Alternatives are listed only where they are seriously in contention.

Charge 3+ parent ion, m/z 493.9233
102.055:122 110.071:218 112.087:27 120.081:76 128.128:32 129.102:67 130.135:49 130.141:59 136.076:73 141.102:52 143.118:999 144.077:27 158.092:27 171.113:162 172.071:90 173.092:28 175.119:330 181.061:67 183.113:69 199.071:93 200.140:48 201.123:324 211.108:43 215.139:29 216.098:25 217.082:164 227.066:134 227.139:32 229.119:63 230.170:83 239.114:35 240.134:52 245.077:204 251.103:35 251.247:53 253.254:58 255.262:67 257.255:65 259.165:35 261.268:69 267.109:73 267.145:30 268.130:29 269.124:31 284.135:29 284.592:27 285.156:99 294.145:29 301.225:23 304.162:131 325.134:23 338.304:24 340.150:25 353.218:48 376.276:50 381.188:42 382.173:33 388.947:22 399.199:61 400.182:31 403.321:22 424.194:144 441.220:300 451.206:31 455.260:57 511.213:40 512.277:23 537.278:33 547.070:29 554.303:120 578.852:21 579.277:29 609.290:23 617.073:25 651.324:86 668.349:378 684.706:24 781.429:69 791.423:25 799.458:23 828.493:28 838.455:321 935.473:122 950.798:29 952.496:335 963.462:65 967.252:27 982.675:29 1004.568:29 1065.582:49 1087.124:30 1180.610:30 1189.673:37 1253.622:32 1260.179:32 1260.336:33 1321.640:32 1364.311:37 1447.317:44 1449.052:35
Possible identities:
  AVEDLNGLNIHER (prob. 99%)
Chemical formula: C62H102N20O22
Calculated mass: 1478.7478 Da
Mass error: +0.2 ppm
Cleavages seen: 11 of 12
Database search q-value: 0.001
Species: Mytilus galloprovincialis
Order not shown by the fragments: A1-V2
Explained peaks: 102.055 [immonium E] | 110.071 [immonium H] | 112.087 [immonium R-NH3] | 143.118 [a2] | 144.077 [internal NG-CO] | 158.092 [y1-NH3] | 171.113 [b2] | 172.071 [internal NG] | 175.119 [y1] | 201.123 [internal VE-CO] | 211.108 [internal VE-H2O] | 217.082 [internal ED-CO] | 227.066 [internal ED-H2O] | 229.119 [internal VE] | 239.114 [internal HE-CO] | 245.077 [internal ED] | 267.109 [internal HE] | 285.156 [internal LNG] | 304.162 [y2] | 399.199 [internal NGLN] | 400.182 [internal DLNG] | 424.194 [y3-NH3] | 441.220 [y3] | 537.278 [y4-NH3] | 554.303 [y4] | 651.324 [y5-NH3] | 668.349 [y5] | 781.429 [y6] | 838.455 [y7] | 935.473 [y8-NH3] | 952.496 [y8] | 1065.582 [y9] | 1180.610 [y10]

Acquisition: This one is from Mytilus galloprovincialis. The peptides come from proteins digested with trypsin. Spectra from LTQ Orbitrap Elite.